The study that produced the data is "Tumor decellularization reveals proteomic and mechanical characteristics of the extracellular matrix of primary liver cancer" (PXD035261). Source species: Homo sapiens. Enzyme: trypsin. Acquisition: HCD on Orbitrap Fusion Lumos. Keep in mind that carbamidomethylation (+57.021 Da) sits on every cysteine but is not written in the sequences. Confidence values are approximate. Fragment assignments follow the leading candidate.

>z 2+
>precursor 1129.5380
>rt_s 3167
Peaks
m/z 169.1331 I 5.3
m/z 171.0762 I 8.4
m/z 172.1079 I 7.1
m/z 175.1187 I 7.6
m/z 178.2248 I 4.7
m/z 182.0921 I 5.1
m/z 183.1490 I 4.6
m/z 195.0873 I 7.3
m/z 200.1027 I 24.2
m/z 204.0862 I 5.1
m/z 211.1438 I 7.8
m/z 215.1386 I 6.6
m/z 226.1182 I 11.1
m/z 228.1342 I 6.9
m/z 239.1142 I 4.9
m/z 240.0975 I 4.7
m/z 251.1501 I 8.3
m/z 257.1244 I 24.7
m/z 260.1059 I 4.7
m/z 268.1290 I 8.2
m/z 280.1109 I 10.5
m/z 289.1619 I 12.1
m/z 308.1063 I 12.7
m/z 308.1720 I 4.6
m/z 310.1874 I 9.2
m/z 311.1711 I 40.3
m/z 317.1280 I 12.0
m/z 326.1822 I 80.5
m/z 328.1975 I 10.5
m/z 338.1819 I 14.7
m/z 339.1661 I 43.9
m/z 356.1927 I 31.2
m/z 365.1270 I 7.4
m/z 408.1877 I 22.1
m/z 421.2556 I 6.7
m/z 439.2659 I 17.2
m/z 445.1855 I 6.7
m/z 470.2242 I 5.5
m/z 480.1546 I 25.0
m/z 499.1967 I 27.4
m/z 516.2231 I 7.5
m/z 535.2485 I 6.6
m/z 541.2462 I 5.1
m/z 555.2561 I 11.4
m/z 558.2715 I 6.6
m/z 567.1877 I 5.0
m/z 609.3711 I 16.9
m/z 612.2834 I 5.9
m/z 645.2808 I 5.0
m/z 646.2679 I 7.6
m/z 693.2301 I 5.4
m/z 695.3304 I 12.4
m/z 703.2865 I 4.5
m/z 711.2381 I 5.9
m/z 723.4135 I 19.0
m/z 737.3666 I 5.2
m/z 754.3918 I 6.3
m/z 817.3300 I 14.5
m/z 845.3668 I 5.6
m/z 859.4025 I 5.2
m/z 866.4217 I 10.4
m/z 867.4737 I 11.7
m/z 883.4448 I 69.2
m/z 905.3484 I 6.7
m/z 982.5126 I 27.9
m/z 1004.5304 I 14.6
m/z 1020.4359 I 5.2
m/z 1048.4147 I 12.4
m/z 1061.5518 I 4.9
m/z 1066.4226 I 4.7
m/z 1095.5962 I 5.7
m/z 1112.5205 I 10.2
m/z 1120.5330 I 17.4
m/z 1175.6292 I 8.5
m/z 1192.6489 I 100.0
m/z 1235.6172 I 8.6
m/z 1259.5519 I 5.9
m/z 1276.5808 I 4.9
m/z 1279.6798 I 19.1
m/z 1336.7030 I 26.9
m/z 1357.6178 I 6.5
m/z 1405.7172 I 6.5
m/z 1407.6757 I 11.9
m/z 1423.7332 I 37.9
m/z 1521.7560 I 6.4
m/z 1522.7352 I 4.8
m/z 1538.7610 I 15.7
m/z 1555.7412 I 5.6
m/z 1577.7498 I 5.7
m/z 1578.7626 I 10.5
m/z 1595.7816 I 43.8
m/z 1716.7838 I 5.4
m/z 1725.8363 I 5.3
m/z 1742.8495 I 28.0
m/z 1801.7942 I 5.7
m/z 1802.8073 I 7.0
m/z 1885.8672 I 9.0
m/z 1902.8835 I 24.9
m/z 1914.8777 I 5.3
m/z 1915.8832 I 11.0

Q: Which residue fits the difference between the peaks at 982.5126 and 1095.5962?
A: Subtraction gives 113.0836, which matches the residue mass of leucine or isoleucine (L/I) (113.0841).

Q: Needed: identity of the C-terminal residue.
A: The residue is leucine or isoleucine (L/I).

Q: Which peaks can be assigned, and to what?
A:
326.1822  y3 +HGI
439.2659  y4 +I
609.3711  y6 +GL
723.4135  y7 +N
883.4448  y8 +C
982.5126  y9 +V
1095.5962  y10 +L
1192.6489  y11 +P
1279.6798  y12 +S
1336.7030  y13 +G
1423.7332  y14 +S
1538.7610  y15 +D
1595.7816  y16 +G
1742.8495  y17 +F
1902.8835  y18 +C
200.1027  b2 +QA
257.1244  b3 +G
356.1927  b4 +V
516.2231  b5 +C
1066.4226  b11
308.1720  y3-H2O
421.2556  y4-H2O
866.4217  y8-NH3
1175.6292  y11-NH3
1405.7172  y14-H2O
1578.7626  y16-NH3
1725.8363  y17-NH3
1885.8672  y18-NH3
182.0921  b2-H2O
239.1142  b3-H2O
240.0975  b3-NH3
338.1819  b4-H2O
339.1661  b4-NH3
499.1967  b5-NH3
645.2808  b6-H2O
646.2679  b6-NH3
703.2865  b7-NH3
817.3300  b8-H2O
905.3484  b9-NH3
1048.4147  b11-H2O
1357.6178  b14-H2O
1801.7942  b18-H2O
1914.8777  b19-H2O
172.1079  a2
328.1975  a4
1120.5330  precursor-H2O++
183.1490  internal PL-CO
195.0873  internal HG
211.1438  internal PL
228.1342  internal AGV
251.1501  internal IH
260.1059  internal VC
280.1109  internal CF-CO
308.1063  internal CF
317.1280  internal GVC
365.1270  internal CFG
445.1855  internal CNGL
480.1546  internal CFGD
1802.8073  b18-H2O iso1
1915.8832  b19-H2O iso1

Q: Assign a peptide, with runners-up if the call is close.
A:
- QAGVCFGDSGSPLVCNGLIHGI	99%

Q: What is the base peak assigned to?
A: The signal at m/z 1192.6489 corresponds to y11, namely the last 11 residues (PLVCNGLIHGI), charge 1+.